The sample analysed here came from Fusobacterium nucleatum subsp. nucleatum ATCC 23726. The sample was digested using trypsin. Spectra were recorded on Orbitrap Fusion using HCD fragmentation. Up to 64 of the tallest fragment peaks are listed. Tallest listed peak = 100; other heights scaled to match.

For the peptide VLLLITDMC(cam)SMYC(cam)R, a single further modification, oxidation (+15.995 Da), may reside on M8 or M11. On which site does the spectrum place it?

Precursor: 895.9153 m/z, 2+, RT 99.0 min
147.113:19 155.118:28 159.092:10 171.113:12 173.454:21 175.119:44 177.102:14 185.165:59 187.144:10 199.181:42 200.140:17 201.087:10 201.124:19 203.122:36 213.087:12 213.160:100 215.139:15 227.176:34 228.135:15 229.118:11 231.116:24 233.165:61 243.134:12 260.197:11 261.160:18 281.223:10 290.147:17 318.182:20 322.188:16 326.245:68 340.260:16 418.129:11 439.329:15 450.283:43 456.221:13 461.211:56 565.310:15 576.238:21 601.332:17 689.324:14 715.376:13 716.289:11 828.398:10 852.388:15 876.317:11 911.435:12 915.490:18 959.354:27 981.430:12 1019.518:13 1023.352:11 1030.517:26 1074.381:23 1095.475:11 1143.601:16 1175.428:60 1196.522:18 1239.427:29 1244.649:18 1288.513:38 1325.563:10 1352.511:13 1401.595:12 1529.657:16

The signal assigned to y5 at 716.289 and y6 at 876.317 is compatible with M8 and not with M11. The location is M8: VLLLITDM(ox)C(cam)SMYC(cam)R.

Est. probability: 90%
Peak assignments:
* 175.119 = y1
* 185.165 = a2
* 213.160 = b2
* 326.245 = b3
* 340.260 = internal LLL
* 439.329 = b4
* 716.289 = y5
* 876.317 = y6
* 959.354 = y7-CH4SO
* 1023.352 = y7
* 1074.381 = y8-CH4SO
* 1175.428 = y9-CH4SO
* 1239.427 = y9
* 1288.513 = y10-CH4SO
* 1352.511 = y10
* 1401.595 = y11-CH4SO